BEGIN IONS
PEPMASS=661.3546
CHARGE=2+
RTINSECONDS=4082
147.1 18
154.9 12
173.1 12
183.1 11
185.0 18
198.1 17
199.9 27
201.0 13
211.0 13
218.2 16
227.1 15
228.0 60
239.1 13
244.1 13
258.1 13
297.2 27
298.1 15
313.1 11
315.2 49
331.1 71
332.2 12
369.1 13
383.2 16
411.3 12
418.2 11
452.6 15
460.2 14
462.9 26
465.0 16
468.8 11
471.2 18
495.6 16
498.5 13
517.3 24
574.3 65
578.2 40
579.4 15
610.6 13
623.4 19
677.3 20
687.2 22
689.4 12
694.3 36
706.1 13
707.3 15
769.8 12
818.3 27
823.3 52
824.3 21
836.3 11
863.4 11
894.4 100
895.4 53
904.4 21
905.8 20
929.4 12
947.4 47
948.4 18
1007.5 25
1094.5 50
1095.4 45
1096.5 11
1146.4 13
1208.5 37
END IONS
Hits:
1. INSLAEAYELAK	confident
Modified residues: none; Formula: C59H96N14O20; Matched intensity: 46%; Cleavages seen: 10 of 11; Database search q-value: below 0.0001; Protein match: phosphoenolpyruvate carboxykinase (ATP) (HMPREF0389_01410, D6GTH2); Protein positions: 38-49; Organism: Filifactor alocis; Order taken from the database: A7-Y8
Ion assignments: 147.1 [y1] | 211.0 [b2-17] | 218.2 [y2] | 228.0 [b2] | 297.2 [b3-18] | 313.1 [y3-18] | 315.2 [b3] | 331.1 [y3] | 460.2 [y4] | 471.2 [a5] | 677.3 [y6-17] | 694.3 [y6] | 823.3 [y7] | 824.3 [y7 isotope] | 894.4 [y8] | 895.4 [y8 isotope] | 1007.5 [y9] | 1094.5 [y10] | 1208.5 [y11]

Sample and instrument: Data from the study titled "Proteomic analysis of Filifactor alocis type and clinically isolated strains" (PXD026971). Derived from Filifactor alocis. The study compares the whole proteomes of a Filifactor alocis reference strain and nine clinical oral isolates by label-free quantification, in triplicate cultures per strain. Strains carrying the RTX toxin gene ftxA are compared with strains lacking it. Experimental condition: material: cells; medium: fastidious anaerobe agar; time: 3 days; extract: tryptic digest (PreOmics iST). Proteolytic enzyme: trypsin. Instrument and fragmentation method: Orbitrap Fusion, HCD. Fragment masses are of low resolution, good to about 0.5 m/z.